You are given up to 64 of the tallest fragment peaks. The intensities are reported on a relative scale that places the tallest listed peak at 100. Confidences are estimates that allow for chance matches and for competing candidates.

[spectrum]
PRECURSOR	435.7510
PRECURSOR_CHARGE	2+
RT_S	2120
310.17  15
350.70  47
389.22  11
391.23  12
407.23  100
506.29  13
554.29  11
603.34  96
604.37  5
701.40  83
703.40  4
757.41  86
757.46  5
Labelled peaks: 310.17 is y_2, 407.23 is y_3, 506.29 is y_4, 603.34 is y_5, 350.70 is y_6^2, 757.41 is y_7, 391.23 is int(PPVP), 554.29 is int(PPVPY)
Suggested sequence: IGPPVPYK (99%)
Mods: none | Molecular formula: C43H67N9O10 | Calculated monoisotopic mass: 869.5011 Da | Precursor mass error: -15.7 ppm | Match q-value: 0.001 | Cleavage: one end was not made by the enzyme | Order not shown by the fragments: Y7-K8

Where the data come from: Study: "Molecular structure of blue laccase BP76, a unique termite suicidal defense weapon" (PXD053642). Taxon: Neocapritermes taracua. The study determines the structure of the native blue laccase BP76 that termite workers store externally for suicidal colony defence. A single LC-MS/MS run of digested purified protein was used to characterise the modification product of a K189–C292 crosslink and to confirm suspected sequence mutations. Peptides were generated by digestion with trypsin. Run on timsTOF SCP.